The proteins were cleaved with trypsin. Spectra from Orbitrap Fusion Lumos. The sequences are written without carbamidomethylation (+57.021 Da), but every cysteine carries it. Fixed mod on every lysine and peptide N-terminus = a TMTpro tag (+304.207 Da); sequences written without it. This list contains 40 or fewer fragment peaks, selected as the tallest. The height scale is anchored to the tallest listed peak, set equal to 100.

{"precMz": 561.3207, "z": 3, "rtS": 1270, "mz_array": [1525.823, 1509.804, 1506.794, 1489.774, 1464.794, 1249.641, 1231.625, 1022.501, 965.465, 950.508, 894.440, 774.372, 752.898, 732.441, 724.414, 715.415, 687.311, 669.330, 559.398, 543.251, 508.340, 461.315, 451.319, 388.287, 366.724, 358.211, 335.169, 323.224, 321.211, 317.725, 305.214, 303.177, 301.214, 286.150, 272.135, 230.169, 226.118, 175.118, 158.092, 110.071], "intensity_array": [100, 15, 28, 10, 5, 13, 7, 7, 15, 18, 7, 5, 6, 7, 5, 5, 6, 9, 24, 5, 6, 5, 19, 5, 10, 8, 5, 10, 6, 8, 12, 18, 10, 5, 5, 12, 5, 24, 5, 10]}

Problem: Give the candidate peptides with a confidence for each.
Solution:
1) RRDPEGSEK [0.99]

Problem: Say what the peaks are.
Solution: 305.214 [cleaved tag]; 358.211 [b3-NH3++]; 366.724 [b3++]; 451.319 [y1]; 461.315 [b1]; 715.415 [b3-NH3]; 724.414 [y4]; 732.441 [b3]; 950.508 [y6]; 1231.625 [b8]

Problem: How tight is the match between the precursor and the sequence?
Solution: Calculated m/z: 561.3208; error: -0.1 ppm.